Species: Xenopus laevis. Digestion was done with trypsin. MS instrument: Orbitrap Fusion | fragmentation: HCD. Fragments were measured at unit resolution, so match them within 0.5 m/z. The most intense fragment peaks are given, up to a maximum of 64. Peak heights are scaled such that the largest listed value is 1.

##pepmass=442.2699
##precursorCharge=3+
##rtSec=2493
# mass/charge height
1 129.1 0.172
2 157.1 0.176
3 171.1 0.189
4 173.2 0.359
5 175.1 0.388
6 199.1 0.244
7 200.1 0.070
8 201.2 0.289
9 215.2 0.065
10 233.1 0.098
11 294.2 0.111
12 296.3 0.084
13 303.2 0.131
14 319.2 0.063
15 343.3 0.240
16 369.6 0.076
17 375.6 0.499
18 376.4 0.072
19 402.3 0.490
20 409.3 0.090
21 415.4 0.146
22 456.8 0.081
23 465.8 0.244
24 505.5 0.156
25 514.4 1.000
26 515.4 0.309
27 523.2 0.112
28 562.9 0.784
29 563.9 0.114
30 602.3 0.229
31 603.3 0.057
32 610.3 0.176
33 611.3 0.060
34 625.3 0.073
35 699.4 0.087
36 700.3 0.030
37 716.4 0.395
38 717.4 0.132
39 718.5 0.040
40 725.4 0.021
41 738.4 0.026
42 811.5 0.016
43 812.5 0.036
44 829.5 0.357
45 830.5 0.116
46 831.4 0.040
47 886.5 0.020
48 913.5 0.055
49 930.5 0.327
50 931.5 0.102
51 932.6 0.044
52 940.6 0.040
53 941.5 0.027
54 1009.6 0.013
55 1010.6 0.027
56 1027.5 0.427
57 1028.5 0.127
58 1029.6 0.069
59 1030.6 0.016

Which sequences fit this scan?
LSPPTLNSIVKR
ID confidence: very high

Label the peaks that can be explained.
* 157.1 = y1-H2O
* 173.2 = a2
* 175.1 = y1
* 201.2 = b2
* 296.3 = b6-H2O++
* 303.2 = y2
* 343.3 = y9+++
* 375.6 = y10+++
* 402.3 = y3
* 415.4 = y7++
* 456.8 = y8-H2O++
* 465.8 = y8++
* 505.5 = y9-H2O++
* 514.4 = y9++
* 515.4 = y4
* 562.9 = y10++
* 602.3 = y5
* 603.3 = y5 13C
* 699.4 = y6-NH3
* 700.3 = y6-NH3 13C
* 716.4 = y6
* 717.4 = y6 13C
* 811.5 = y7-H2O
* 812.5 = y7-NH3
* 829.5 = y7
* 830.5 = y7 13C
* 913.5 = y8-NH3
* 930.5 = y8
* 931.5 = y8 13C
* 1009.6 = y9-H2O
* 1010.6 = y9-NH3
* 1027.5 = y9
* 1028.5 = y9 13C